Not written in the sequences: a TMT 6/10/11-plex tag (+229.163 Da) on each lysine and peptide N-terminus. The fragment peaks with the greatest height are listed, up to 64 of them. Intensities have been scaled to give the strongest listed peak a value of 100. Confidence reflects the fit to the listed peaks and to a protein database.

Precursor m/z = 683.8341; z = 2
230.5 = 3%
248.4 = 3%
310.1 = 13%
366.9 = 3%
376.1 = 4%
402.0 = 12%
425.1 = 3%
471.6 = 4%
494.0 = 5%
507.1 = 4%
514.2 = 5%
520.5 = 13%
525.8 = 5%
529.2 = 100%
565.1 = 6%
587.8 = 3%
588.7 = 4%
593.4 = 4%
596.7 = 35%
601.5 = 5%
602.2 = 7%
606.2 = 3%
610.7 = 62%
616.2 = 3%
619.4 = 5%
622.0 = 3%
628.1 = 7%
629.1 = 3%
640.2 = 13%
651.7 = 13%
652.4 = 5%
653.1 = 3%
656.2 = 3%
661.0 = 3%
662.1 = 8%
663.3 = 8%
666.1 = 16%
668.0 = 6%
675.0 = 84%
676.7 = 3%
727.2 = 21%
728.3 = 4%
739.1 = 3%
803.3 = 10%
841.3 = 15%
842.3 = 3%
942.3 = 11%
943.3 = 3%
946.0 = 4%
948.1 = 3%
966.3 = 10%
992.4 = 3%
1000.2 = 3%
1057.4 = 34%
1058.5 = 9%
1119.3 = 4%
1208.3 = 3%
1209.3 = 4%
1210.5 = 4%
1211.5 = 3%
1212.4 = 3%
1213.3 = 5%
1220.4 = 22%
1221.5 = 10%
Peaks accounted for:
* 310.1 = y2
* 366.9 = b1
* 425.1 = y3
* 514.2 = b2
* 529.2 = b7++
* 610.7 = b8++
* 622.0 = y5-H2O
* 628.1 = b3
* 629.1 = b3 iso1
* 640.2 = y5
* 675.0 = p-H2O++
* 727.2 = b4
* 728.3 = b4 iso1
* 841.3 = b5
* 842.3 = b5 iso1
* 942.3 = b6
* 943.3 = b6 iso1
* 1000.2 = y8
* 1057.4 = b7
* 1058.5 = b7 iso1
* 1220.4 = b8
* 1221.5 = b8 iso1
Proposed sequence: HFNVNTDYQ [near certain]
Mods: only the fixed ones; Calculated monoisotopic mass: 1365.6516 Da; Backbone bonds with an ion: 8 of 8; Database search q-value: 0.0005; Organism: Homo sapiens; Precursor neutral mass: 1365.654 Da; Cleavage: one end was not made by the enzyme

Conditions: Organism of origin: Homo sapiens. Sample details: strain: WM3918; material: melanoma cells; genotype: CRKL overexpression; extract: anti-V5 immunoprecipitation; multiplexed groups: V5-tagged CRKL bait (6 replicates) and untagged CRKL control (5 replicates). For digestion, trypsin was used. Mass spectrometer: Orbitrap Fusion Lumos. Fragmentation method: CID. Fragments were measured at unit resolution, so match them within 0.5 m/z.